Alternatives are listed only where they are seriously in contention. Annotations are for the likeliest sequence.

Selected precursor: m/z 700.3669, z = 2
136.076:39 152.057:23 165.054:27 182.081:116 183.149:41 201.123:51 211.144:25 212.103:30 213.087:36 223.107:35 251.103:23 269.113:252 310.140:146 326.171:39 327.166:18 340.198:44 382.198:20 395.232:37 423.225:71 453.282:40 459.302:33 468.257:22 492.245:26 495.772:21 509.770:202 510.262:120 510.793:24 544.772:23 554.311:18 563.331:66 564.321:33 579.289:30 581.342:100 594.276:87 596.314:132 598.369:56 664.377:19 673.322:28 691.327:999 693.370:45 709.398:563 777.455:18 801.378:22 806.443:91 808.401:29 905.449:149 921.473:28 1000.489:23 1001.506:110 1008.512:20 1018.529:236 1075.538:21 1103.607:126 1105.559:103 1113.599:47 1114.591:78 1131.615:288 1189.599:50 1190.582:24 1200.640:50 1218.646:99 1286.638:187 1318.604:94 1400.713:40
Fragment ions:
- 182.081: y1+ +Y
- 269.113: y2+ +S
- 382.198: y3+ +I
- 594.276: y5+ +PD
- 691.327: y6+ +P
- 1075.538: y9+ +KQQ
- 1286.638: y11+ +PN
- 211.144: b2+ +LP
- 453.282: b4+ +NK
- 581.342: b5+ +Q
- 709.398: b6+ +Q
- 806.443: b7+ +P
- 1018.529: b9+ +PD
- 509.770: b9++
- 1131.615: b10+ +I
- 1218.646: b11+ +S
- 251.103: y2-H2O+
- 673.322: y6-H2O+
- 801.378: y7-H2O+
- 563.331: b5-H2O+
- 1001.506: b9-NH3+
- 1113.599: b10-H2O+
- 1114.591: b10-NH3+
- 1200.640: b11-H2O+
- 183.149: a2+
- 201.123: int IS
- 212.103: int PN
- 213.087: int PD
- 310.140: int PPD
- 326.171: int PDI
- 340.198: int PNK
- 423.225: int PPDI
- 468.257: int PNKQ
- 596.314: int PNKQQ
- 693.370: int PNKQQP
- 136.076: imm(Y)
ID: LPNKQQPPDISY [99%]
Mods: none
Elemental formula: C63H98N16O20
Intensity explained: 78%
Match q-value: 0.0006
Source protein: TBC1 domain family member 4 (TBC1D4, O60343)
Protein's organism: Homo sapiens
Order not shown by the fragments: P8-D9

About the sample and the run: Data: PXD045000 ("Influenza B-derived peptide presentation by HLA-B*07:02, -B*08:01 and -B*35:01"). This sample is of Homo sapiens origin. The sample: strain: C1R.B*35:01; material: B-lymphoblastoid cells; genotype: transfected with HLA-B*35:01; treatment: uninfected; extract: HLA class I peptides immunopurified with W6/32 antibody; fraction: pool 3. Digestion protocol: none (no protease). Instrument of acquisition: Q Exactive.